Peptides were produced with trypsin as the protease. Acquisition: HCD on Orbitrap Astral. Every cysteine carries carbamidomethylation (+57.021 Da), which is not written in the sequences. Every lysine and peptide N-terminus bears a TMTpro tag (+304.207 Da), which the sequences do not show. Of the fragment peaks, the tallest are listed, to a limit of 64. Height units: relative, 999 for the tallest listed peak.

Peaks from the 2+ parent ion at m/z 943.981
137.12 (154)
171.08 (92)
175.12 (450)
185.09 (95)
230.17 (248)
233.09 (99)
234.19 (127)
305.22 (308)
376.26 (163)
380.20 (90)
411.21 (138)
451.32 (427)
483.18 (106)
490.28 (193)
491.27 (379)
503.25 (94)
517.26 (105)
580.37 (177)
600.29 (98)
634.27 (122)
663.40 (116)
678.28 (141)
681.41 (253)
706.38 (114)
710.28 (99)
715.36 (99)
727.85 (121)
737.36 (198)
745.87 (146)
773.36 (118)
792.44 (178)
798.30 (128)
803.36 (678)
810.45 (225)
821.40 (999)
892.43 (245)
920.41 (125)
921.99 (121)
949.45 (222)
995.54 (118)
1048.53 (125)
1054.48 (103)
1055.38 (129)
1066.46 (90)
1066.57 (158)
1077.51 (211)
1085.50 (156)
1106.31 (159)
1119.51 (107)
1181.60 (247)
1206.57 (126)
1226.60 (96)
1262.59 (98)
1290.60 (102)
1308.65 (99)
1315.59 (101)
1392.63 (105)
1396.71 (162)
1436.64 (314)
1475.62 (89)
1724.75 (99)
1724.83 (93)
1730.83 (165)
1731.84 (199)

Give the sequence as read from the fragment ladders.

The precursor at m/z 943.981 with charge 2+ has a neutral mass of 1885.947 Da.

y ions in order from the C-terminus, measured from water plus a proton (19.018):
y1 451.32: +432.30 = K(+304.21)
y2 580.37: +129.05 = E
y3 681.41: +101.04 = T
y4 810.45: +129.04 = E
y6 995.54: +185.09 = tentatively A + N, or G + Q, order unknown
y7 1066.57: +71.03 = A
y8 1181.60: +115.03 = D
y10 1396.71: +215.11 = tentatively N + T, or Q + S, order unknown
What is left from the last y ion to MH+: 490.24 = a stretch of undetermined residues

Take a proton (1.007) as the start and read the b series from the N-terminus:
b1 376.26: +375.25 = A with the terminal +304.21
b2 491.27: +115.01 = D
b4 706.38: +215.11 = tentatively N + T, or Q + S, order unknown
b5 821.40: +115.02 = D
b6 892.43: +71.03 = A
b7 949.45: +57.02 = G
b8 1077.51: +128.06 = Q
b9 1206.57: +129.06 = E
Interval from the last b ion to the full peptide (MH+ less H2O): 662.37 = a stretch of undetermined residues

Sequence with mass gaps: AD[215.11 Da]DAGQETEK.

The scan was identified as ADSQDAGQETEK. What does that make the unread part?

Gap 215.11 -> SQ (215.091)
The whole peptide comes to 1885.951 Da, against 1885.947 measured.

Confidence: confident, 99%
Annotation:
821.40	b5
451.32	y1
491.27	b2
1436.64	b11
305.22	intact tag
681.41	y3
1181.60	y8
892.43	b6
810.45	y4
949.45	b7
1077.51	b8
792.44	y4-H2O
580.37	y2
376.26	b1
1396.71	y10
1066.57	y7
1206.57	b9
995.54	y6
663.40	y3-H2O
706.38	b4